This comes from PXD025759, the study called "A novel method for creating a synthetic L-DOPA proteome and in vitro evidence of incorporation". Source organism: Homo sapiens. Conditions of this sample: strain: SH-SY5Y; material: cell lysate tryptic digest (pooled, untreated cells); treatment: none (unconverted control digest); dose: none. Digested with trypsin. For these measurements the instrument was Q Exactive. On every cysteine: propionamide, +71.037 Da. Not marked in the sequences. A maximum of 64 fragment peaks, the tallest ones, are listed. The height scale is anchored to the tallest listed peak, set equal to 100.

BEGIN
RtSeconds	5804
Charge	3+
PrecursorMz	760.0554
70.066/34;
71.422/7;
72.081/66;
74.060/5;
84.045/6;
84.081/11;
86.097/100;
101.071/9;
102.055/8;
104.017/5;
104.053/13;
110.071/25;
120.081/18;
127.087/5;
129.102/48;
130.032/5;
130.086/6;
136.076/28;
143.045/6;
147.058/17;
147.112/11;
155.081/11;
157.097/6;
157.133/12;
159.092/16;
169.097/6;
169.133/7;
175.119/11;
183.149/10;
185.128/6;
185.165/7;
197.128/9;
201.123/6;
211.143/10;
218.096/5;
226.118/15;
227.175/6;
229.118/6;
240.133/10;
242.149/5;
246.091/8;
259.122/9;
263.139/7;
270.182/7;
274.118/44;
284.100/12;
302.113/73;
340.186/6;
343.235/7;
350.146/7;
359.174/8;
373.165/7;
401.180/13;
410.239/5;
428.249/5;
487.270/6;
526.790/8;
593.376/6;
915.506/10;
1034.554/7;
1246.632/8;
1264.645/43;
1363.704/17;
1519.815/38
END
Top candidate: DWVCALGVVPDHPVLLSGCR, probability 0.90
PTMs: only the fixed ones; Calculated mass: 2277.1398 Da; Mass error: +2.0 ppm; Intensity explained: 69%; Backbone bonds with an ion: 8 of 19; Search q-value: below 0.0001; Source protein: Kinesin-like protein KIF21A (KIF21A, Q7Z4S6); Residues the ladder does not order: D1-W2, C4-L6, G7-V8, P10-D11, P13-C19
Peaks accounted for:
| m/z | ion |
|---|---|
| 70.07 | imm P |
| 72.08 | imm V |
| 86.10 | imm L/I |
| 110.07 | imm H |
| 129.10 | GV-CO internal |
| 157.10 | GV internal |
| 157.13 | AL-CO internal |
| 159.09 | imm W |
| 169.13 | VP-CO internal |
| 175.12 | y1 |
| 185.13 | AL internal |
| 197.13 | VP internal |
| 201.12 | LS internal |
| 218.10 | CA-CO internal |
| 227.18 | LL internal |
| 242.15 | ALG internal |
| 246.09 | CA internal |
| 270.18 | LGV internal |
| 274.12 | a2 |
| 284.10 | b2-H2O |
| 302.11 | b2 |
| 350.15 | PDH internal |
| 359.17 | CAL internal |
| 401.18 | b3 |
| 526.79 | y9^2 |
| 915.51 | y8 |
| 1034.55 | y9-H2O |
| 1246.63 | y11-H2O |
| 1264.65 | y11 |
| 1363.70 | y12 |
| 1519.82 | y14 |